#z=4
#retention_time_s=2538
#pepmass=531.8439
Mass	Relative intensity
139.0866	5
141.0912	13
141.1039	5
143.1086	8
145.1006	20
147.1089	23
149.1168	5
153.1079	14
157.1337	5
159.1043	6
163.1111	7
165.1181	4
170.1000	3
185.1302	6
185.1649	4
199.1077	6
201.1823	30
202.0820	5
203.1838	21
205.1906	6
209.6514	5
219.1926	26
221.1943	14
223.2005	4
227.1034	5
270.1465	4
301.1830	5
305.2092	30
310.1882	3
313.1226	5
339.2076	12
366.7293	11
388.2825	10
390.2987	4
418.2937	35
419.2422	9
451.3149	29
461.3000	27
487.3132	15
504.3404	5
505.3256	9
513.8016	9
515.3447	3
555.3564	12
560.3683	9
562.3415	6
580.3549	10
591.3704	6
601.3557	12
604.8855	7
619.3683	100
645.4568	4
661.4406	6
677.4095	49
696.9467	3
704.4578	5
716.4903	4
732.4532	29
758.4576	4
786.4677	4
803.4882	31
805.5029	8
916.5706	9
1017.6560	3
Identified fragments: y1 at 451.3149 | y2 at 580.3549 | y3 at 677.4095 | y3²⁺ at 339.2076 | y4²⁺ at 555.3564 | y5²⁺ at 604.8855 | y7²⁺ at 696.9467 | b1 at 418.2937 | b2 at 505.3256 | b3 at 619.3683 | b4 at 732.4532 | b5 at 803.4882 | b6 at 916.5706 | y2-H2O at 562.3415 | b2-H2O at 487.3132 | b3-H2O at 601.3557 | b5-NH3 at 786.4677 | a1 at 390.2987 | a3 at 591.3704 | a4 at 704.4578 | int(PE-CO) at 199.1077 | int(SN) at 202.0820 | int(PE) at 227.1034 | int(LVK[iTRAQ8plex]) at 645.4568 | int(ALVK[iTRAQ8plex]) at 716.4903 | cleaved tag at 305.2092
Call: [iTRAQ8plex]-LSNLALVK[iTRAQ8plex]PEK[iTRAQ8plex]
Estimated confidence: near certain, 99%
Modified residues: an iTRAQ 8-plex tag on the N-terminus, an iTRAQ 8-plex tag on K8 and an iTRAQ 8-plex tag on K11
Mass error: +0.9 ppm
Bond coverage: 10 of 10

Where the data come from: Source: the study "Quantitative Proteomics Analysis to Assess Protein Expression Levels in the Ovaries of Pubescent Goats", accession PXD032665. The biological material was derived from Capra hircus. Sample details: strain: Anhui white goat; material: ovary; itraq mix: prepubertal and pubertal ovaries. The proteins were cleaved with trypsin. The mass spectrometer used for acquisition was Q Exactive HF.